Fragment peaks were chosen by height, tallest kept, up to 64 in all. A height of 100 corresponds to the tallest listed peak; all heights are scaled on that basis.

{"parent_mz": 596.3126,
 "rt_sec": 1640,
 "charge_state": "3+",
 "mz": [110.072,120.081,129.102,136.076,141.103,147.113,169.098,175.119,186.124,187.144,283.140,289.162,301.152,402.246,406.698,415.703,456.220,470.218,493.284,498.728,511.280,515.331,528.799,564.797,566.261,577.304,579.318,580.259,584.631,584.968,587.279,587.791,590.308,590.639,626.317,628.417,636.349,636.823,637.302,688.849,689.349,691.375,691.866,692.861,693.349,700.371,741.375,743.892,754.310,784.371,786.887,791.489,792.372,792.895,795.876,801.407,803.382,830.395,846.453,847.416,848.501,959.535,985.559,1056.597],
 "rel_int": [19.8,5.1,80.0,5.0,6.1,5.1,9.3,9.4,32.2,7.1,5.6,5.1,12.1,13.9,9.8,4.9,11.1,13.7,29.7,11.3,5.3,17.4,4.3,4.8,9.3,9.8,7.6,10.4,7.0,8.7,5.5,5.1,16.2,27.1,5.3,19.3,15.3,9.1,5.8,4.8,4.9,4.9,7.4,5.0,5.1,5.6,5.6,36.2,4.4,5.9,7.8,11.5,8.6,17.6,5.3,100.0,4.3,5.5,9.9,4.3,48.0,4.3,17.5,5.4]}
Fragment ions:
y14 2+	801.407
y7	848.501
y13 2+	743.892
b2	186.124
y8 2+	493.284
precursor-NH3 3+	590.639
immonium H	110.072
y5	628.417
y14-NH3 2+	792.895
y8	985.559
y4	515.331
precursor-H2O 3+	590.308
y11 2+	636.349
y3	402.246
b9 2+	470.218
b3	301.152
b10 2+	498.728
b11 2+	580.259
y15 3+	577.304
y1	175.119
b2-NH3	169.098
y12-NH3 2+	691.866
y12 2+	700.371
b14-NH3 2+	741.375
b3-H2O	283.140
y9	1056.597
y2	289.162
b13 2+	693.349
immonium Y	136.076
y12-H2O 2+	691.375
y9 2+	528.799
Likeliest peptide: GKDSQNTAHGYLILNR - 99%
Modified residues: none
Theoretical neutral mass: 1785.9122 Da
Mass error: +2.1 ppm
Bonds covered: 14 of 15
Residues the ladder does not order: N6-T7

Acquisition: Recorded for this sample: run type: standard. Note that fragmentation was by HCD. No biological sample was used; the peptides were synthesised.